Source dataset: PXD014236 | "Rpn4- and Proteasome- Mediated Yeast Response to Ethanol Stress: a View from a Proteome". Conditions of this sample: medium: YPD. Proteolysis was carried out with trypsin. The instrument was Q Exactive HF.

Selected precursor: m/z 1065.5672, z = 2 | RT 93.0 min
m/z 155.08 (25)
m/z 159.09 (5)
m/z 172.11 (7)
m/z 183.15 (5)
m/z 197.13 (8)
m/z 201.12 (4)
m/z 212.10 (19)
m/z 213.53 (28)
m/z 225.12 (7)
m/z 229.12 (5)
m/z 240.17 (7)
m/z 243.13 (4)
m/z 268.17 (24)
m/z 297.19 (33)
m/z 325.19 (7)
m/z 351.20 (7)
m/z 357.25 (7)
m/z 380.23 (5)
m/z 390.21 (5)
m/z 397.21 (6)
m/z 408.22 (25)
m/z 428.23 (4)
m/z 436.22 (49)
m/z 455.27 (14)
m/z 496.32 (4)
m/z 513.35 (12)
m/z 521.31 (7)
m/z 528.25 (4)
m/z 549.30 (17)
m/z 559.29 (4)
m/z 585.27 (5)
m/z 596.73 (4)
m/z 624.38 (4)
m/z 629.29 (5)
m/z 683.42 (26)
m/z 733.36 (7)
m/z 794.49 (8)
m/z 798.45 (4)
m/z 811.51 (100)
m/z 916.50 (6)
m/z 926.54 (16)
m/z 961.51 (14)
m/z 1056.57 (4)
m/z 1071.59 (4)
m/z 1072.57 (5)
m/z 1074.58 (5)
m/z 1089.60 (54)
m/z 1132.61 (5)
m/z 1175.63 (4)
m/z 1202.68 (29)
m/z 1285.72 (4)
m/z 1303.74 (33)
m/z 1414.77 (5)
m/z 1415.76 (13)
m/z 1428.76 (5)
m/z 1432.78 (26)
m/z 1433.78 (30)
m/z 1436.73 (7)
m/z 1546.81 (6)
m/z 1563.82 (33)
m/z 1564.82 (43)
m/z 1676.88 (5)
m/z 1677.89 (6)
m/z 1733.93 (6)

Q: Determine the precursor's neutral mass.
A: Evaluating 2 × (m/z − 1.00728) gives 2129.120 Da.

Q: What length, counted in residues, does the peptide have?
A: Residues: 19.

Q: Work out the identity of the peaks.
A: 155.08: internal-GP, 212.10: internal-GPG, 225.12: b2-H2O, 243.13: b2, 268.17: internal-LGP, 325.19: internal-LGPG, 357.25: y3, 397.21: b4, 436.22: b5-H2O, 455.27: internal-GIQR, 496.32: y4-NH3, 513.35: y4, 528.25: internal-PGLME, 549.30: b6-H2O, 624.38: y5-NH3, 629.29: internal-PGLMET, 794.49: y7-NH3, 811.51: y7, 926.54: y8, 1056.57: p-H2O^2, 1071.59: y9-H2O, 1072.57: y9-NH3, 1089.60: y9, 1202.68: y10, 1285.72: y11-H2O, 1303.74: y11, 1414.77: y12-H2O, 1415.76: y12-NH3, 1432.78: y12, 1433.78: y12 13C, 1546.81: y13-NH3, 1563.82: y13, 1564.82: y13 13C, 1733.93: y15

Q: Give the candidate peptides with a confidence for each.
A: {"ELGPGLMETIYDGIQRPLK": "99%"}

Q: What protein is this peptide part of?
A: V-type proton ATPase catalytic subunit A (VMA1, P17255), residues 96 to 114.

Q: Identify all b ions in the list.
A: b2 and b4.